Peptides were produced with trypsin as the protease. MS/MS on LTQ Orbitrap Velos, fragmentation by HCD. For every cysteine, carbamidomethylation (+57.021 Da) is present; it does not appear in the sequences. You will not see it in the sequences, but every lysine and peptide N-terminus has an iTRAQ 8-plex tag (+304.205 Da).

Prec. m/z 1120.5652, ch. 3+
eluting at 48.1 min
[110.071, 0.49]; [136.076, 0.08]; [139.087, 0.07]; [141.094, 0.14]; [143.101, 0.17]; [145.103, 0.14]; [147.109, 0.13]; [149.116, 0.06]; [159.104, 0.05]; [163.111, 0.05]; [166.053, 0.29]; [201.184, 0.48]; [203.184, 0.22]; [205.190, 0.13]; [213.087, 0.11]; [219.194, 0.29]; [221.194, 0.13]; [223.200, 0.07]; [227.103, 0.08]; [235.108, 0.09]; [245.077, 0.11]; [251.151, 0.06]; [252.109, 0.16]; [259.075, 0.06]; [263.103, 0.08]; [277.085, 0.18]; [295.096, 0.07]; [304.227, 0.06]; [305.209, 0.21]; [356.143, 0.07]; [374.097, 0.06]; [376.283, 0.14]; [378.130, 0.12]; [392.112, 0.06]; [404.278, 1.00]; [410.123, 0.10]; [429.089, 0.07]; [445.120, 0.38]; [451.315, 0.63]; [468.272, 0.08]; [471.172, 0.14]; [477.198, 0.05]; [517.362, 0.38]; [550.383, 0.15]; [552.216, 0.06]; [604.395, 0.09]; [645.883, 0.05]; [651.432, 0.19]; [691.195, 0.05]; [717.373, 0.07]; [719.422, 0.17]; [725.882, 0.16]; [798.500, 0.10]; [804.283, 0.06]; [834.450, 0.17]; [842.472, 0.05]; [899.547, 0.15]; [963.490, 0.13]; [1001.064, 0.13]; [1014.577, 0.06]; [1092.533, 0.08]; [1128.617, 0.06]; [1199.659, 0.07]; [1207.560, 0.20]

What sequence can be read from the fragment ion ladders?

The neutral mass of the precursor (m/z 1120.5652, 3+) is 3358.674 Da.

y ions: C-terminus first, starting mass water plus a proton (19.018):
y1 451.315: +432.297 = K(+304.21)
y2 550.383: +99.068 = V
y3 651.432: +101.049 = T
y4 798.500: +147.068 = F
y5 899.547: +101.047 = T
y6 1014.577: +115.030 = D
y7 1128.617: +114.040 = N
y8 1199.659: +71.042 = A
Interval from the last y ion to the full peptide (MH+): 2160.02 = a stretch of undetermined residues

From a start of one proton (1.007), the b ions read from the N-terminal end:
b1 404.278: +403.271 = V with the terminal +304.21
b2 517.362: +113.084 = L/I
b3 604.395: +87.033 = S
b4 719.422: +115.027 = D
b5 834.450: +115.028 = D
b6 963.490: +129.040 = E
b7 1092.533: +129.043 = E
b8 1207.560: +115.027 = D

From b 1207.560, y 1199.659 and the neutral mass: 953.47 = a stretch of undetermined residues

Reading, N- to C-terminus: VLSDDEED<gap 953.47>ANDTFTVK (unresolved stretches are given as masses). Mass does not tell L from I, so L stands for either.

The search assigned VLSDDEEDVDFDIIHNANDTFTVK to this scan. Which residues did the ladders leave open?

VDFDIIHN accounts for the 953.47 gap (calc. 953.461).
The whole peptide comes to 3358.667 Da, against 3358.674 measured.

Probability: 99%
Ion assignments: 451.315 (y1) | 550.383 (y2) | 651.432 (y3) | 798.500 (y4) | 899.547 (y5) | 1014.577 (y6) | 1128.617 (y7) | 1199.659 (y8) | 725.882 (y10²⁺) | 404.278 (b1) | 517.362 (b2) | 604.395 (b3) | 719.422 (b4) | 834.450 (b5) | 963.490 (b6) | 1092.533 (b7) | 1207.560 (b8) | 717.373 (y10-NH3²⁺) | 376.283 (a1) | 235.108 (int. DF-CO) | 245.077 (int. DE) | 251.151 (int. IH) | 252.109 (int. HN) | 263.103 (int. DF) | 378.130 (int. DFD) | 477.198 (int. DVDF) | 110.071 (H immonium) | 305.209 (tag ion)